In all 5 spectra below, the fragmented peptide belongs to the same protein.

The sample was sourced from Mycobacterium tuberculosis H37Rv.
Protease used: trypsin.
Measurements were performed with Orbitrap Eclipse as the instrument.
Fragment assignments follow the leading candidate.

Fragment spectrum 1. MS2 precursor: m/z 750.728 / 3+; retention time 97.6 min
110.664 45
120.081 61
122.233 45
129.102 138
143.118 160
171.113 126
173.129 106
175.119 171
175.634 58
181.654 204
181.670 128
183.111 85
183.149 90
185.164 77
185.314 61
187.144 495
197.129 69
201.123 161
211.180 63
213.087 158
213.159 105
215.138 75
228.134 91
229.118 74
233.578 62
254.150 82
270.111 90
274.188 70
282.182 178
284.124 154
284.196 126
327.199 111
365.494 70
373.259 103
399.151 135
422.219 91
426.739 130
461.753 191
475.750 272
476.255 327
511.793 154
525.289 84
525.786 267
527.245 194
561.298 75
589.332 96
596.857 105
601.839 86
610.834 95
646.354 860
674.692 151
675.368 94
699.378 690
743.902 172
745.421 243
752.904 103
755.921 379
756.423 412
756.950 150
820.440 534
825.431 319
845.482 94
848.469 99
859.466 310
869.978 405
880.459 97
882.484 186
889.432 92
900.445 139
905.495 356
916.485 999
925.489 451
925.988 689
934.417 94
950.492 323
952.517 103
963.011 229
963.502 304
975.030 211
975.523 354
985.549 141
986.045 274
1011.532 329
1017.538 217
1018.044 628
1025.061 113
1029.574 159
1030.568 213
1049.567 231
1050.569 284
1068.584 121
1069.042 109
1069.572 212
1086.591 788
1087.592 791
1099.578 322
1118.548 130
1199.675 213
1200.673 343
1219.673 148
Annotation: 175.12 y1 +R, 699.38 y12(2+), 755.92 y13(2+) +L, 820.44 y14(2+) +E, 869.98 y15(2+) +V, 905.50 y16(2+) +A, 963.01 y17(2+) +D, 1011.53 y18(2+) +P, 674.69 y18(3+), 1069.04 y19(2+) +D, 229.12 b2 +ID, 950.49 b9, 201.12 a2, 756.42 y13(2+) iso1
Leading candidate: IDPDAVELPAWYRPNPGLAR (very strong)
Likely interfering peptide: PGDEKPVGVAVLGLGNVGSEVVR, 3+, precursor 750.08. Ions: 270.11 b3, 274.19 y2, 373.26 y3, 399.15 b4, 527.25 b5, 589.33 y5, 646.35 y6, 745.42 y7, 859.47 y8, 916.49 y9, 1029.57 y10, 1049.57 b11, 1086.59 y11, 1199.68 y12, 1219.67 b13

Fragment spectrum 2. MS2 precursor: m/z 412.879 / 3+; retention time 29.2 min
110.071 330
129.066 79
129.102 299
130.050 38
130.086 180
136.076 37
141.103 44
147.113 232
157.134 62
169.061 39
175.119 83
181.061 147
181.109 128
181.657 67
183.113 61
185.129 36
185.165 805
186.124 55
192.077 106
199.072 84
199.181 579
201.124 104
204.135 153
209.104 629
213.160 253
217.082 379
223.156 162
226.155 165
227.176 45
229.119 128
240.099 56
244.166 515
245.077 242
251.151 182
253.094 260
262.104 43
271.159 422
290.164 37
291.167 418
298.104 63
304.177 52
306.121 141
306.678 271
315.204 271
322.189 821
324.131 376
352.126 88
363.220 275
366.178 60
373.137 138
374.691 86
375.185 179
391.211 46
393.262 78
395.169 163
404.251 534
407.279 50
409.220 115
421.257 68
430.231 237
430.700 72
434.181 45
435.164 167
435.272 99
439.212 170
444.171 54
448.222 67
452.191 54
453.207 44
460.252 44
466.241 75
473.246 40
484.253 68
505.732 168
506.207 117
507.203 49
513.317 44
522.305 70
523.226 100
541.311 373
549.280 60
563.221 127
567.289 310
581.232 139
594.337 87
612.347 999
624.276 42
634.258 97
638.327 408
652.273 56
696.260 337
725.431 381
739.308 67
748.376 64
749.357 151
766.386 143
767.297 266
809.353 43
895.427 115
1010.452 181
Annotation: 147.11 y1 +K, 244.17 y2 +P, 315.20 y3 +A, 430.23 y4 +D, 567.29 y5 +H, 638.33 y6 +A, 766.39 y7 +Q, 895.43 y8 +E, 448.22 y8(2+), 1010.45 y9 +D, 505.73 y9(2+), 227.18 b2 +II, 129.10 y1-H2O, 130.09 y1-NH3, 226.16 y2-H2O, 549.28 y5-H2O, 748.38 y7-H2O, 749.36 y7-NH3, 374.69 y7-H2O(2+), 375.19 y7-NH3(2+), 439.21 y8-H2O(2+), 453.21 b8-NH3(2+), 199.18 a2, 324.13 internal AHD, 373.14 internal DEQ, 395.17 internal AHDA, 444.17 internal DEQA, 452.19 internal QAHD, 110.07 imm(H)
Leading candidate: IIDEQAHDAPK (very strong)
Likely interfering peptide: VLAHISGK, 2+, precursor 412.75. Ions: 204.14 y2, 213.16 b2, 291.17 y3, 404.25 y4, 421.26 b4, 541.31 y5, 612.35 y6, 725.43 y7

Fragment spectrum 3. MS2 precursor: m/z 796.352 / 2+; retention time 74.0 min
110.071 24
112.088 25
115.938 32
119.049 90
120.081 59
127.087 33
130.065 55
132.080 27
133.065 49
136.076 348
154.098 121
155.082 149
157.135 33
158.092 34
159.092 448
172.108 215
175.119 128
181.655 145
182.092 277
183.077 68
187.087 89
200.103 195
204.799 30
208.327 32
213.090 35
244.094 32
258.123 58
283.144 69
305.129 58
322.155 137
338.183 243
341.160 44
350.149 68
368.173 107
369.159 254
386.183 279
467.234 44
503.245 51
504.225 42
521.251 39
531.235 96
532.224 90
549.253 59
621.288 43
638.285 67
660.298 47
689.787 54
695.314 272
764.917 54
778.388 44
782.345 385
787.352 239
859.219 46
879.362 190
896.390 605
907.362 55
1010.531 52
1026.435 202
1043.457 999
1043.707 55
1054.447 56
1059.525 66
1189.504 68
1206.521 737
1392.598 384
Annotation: 175.12 y1 +R, 338.18 y2 +Y, 467.23 y3 +E, 638.29 y5 +GN, 695.31 y6 +G, 782.35 y7 +S, 896.39 y8 +N, 1043.46 y9 +F, 1206.52 y10 +Y, 1392.60 y11 +W, 200.10 b2 +QA, 386.18 b3 +W, 549.25 b4 +Y, 158.09 y1-NH3, 1026.44 y9-NH3, 1189.50 y10-NH3, 182.09 b2-H2O, 183.08 b2-NH3, 368.17 b3-H2O, 369.16 b3-NH3, 531.24 b4-H2O, 532.22 b4-NH3, 172.11 a2, 521.25 a4, 787.35 precursor-H2O(2+), 244.09 internal NE, 258.12 internal AW, 322.16 internal WY-CO, 350.15 internal WY, 112.09 imm(R-NH3), 120.08 imm(F), 136.08 imm(Y), 159.09 imm(W)
Leading candidate: QAWYFNSGGNEYR (very strong)

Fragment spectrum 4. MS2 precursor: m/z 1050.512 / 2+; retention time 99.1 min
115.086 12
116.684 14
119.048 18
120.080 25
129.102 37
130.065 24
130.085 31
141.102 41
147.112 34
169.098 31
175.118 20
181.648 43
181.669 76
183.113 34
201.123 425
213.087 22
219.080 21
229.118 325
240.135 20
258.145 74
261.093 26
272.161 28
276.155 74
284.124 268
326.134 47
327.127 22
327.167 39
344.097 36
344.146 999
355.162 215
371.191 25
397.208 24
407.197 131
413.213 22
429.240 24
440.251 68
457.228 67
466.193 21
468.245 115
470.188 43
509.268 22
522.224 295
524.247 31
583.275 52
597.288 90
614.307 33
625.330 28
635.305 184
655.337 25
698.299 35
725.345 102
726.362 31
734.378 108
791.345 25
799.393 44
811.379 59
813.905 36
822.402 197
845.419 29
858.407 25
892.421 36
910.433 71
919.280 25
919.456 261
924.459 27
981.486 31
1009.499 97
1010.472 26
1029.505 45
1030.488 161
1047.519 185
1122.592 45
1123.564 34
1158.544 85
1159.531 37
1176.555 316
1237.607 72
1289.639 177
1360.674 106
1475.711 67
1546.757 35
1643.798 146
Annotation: 147.11 y1 +K, 276.16 y2 +E, 407.20 y3 +M, 522.22 y4 +D, 635.31 y5 +I, 734.38 y6 +V, 919.46 y8 +GQ, 1047.52 y9 +Q, 1176.56 y10 +E, 1289.64 y11 +L, 1360.67 y12 +A, 1475.71 y13 +D, 1546.76 y14 +A, 1643.80 y15 +P, 822.40 y15(2+), 229.12 b2 +DL, 344.15 b3 +D, 457.23 b4 +L, 625.33 b6 +PA, 811.38 b8 +DA, 924.46 b9 +L, 129.10 y1-H2O, 130.09 y1-NH3, 258.15 y2-H2O, 845.42 y7-NH3, 1029.51 y9-H2O, 1030.49 y9-NH3, 1158.54 y10-H2O, 1159.53 y10-NH3, 326.13 b3-H2O, 201.12 a2, 141.10 internal PA-CO, 169.10 internal PA, 284.12 internal PAD, 355.16 internal PADA, 371.19 internal LEQ, 397.21 internal DLPA, 413.21 internal QGQV, 468.25 internal PADAL, 597.29 internal PADALE
Leading candidate: DLDLPADALEQGQVIDMEK (very strong)

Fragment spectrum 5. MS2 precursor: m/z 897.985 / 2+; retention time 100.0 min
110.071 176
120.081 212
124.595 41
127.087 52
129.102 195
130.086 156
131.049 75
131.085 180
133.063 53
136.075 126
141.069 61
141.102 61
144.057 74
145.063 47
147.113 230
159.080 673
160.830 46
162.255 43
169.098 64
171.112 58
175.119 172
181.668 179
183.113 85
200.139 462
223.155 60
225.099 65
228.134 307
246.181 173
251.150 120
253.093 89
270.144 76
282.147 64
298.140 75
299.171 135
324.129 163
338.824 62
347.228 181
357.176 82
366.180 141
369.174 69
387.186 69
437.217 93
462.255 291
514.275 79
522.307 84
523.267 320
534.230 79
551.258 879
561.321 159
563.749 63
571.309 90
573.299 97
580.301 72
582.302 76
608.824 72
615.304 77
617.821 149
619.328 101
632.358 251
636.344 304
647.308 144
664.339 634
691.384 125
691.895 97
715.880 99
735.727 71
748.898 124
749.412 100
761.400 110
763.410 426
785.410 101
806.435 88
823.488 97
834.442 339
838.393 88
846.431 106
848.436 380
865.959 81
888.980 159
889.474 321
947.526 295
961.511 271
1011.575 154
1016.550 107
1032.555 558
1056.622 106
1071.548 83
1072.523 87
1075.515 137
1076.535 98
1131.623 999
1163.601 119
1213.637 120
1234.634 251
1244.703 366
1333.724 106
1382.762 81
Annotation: 147.11 y1 +K, 246.18 y2 +V, 347.23 y3 +T, 462.26 y4 +D, 561.32 y5 +V, 632.36 y6 +A, 761.40 y7 +E, 848.44 y8 +S, 961.51 y9 +L, 1032.56 y10 +A, 1131.62 y11 +V, 1244.70 y12 +I, 691.38 y13(2+) +H, 748.90 y14(2+) +D, 228.13 b2 +NL, 299.17 b3 +A, 551.26 b5 +DH, 664.34 b6 +I, 763.41 b7 +V, 834.44 b8 +A, 947.53 b9 +L, 1163.60 b11 +SE, 582.30 b11(2+), 1234.63 b12 +A, 617.82 b12(2+), 1333.72 b13 +V, 129.10 y1-H2O, 130.09 y1-NH3, 282.15 b3-NH3, 534.23 b5-NH3, 647.31 b6-NH3, 1016.55 b10-H2O, 573.30 b11-H2O(2+), 608.82 b12-H2O(2+), 200.14 a2, 636.34 a6, 888.98 precursor-H2O(2+), 889.47 precursor-NH3(2+), 171.11 internal VA, 223.16 internal HI-CO, 225.10 internal DH-CO, 251.15 internal HI, 253.09 internal DH, 324.13 internal ADH, 387.19 internal SEAV, 110.07 imm(H)
Leading candidate: NLADHIVALSEAVDTVK (very strong)

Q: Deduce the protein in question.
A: Possible bifunctional enzyme long-chain acyl-CoA synthase and lipase (Rv1683, O33185).

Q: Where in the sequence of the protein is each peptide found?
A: NLADHIVALSEAVDTVK (121-137), IIDEQAHDAPK (453-463), DLDLPADALEQGQVIDMEK (573-591), IDPDAVELPAWYRPNPGLAR (592-611), QAWYFNSGGNEYR (968-980).

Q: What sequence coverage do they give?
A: 80 of 999 residues covered (8%).